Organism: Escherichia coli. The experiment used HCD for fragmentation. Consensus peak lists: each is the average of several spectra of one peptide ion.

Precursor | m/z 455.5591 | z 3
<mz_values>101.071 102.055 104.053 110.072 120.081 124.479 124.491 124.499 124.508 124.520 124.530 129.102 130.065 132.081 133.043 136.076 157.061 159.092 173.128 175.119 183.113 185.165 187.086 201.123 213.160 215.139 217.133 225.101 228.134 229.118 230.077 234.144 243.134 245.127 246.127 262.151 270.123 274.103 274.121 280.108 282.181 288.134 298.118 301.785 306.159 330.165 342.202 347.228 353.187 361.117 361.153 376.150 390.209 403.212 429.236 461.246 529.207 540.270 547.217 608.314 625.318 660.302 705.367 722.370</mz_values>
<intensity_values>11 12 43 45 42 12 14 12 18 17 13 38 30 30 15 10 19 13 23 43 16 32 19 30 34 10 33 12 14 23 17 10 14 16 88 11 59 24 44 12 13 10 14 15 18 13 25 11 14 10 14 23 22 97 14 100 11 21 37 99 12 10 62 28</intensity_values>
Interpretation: C(cam)ISADLPFAQSR - firm
Formula: C58H93N17O19S
Share of listed intensity explained: 40%
Species: Escherichia coli
Marked peaks: {"101.071": "Imm-Q", "120.081": "Imm-F", "133.043": "a1", "175.119": "y1", "245.127": "y2-NH3", "246.127": "a2", "262.151": "y2", "274.103": "SAD internal", "274.121": "b2", "353.187": "y6++", "361.153": "b3", "390.209": "y3", "461.246": "y4", "529.207": "b5-H2O", "547.217": "b5", "608.314": "y5", "660.302": "b6", "705.367": "y6"}